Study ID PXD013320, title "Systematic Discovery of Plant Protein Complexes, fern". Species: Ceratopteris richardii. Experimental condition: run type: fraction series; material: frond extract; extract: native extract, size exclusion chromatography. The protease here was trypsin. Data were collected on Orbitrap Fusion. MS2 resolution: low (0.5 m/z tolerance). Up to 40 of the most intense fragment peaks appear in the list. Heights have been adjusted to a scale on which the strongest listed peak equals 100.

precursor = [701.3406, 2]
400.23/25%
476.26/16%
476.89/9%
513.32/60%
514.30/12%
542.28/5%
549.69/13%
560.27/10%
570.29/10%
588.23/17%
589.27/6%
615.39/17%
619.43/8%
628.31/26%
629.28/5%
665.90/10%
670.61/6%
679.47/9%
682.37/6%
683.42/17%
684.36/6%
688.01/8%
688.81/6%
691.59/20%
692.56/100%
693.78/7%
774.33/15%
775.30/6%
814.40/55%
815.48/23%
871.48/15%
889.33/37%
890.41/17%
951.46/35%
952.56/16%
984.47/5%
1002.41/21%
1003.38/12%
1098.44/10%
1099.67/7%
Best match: ATMFHWDLPQR
ID confidence: 99%
Precursor mass error: +0.5 ppm
Explained intensity: 82%
Taxon: Ceratopteris richardii
Measured neutral mass: 1400.667 Da
Termini: one end was not made by the enzyme
Fragment annotation: y3 = 400.23, y7++ = 476.26, y4 = 513.32, y4 isotope = 514.30, y8++ = 549.69, a5 = 560.27, b5-H2O = 570.29, b5 = 588.23, b5 isotope = 589.27, y9++ = 615.39, y5 = 628.31, y5 isotope = 629.28, y10++ = 665.90, p-H2O++ = 692.56, b6 = 774.33, b6 isotope = 775.30, y6 = 814.40, y6 isotope = 815.48, b7 = 889.33, b7 isotope = 890.41, y7 = 951.46, y7 isotope = 952.56, b8-H2O = 984.47, b8 = 1002.41, b8 isotope = 1003.38, y8 = 1098.44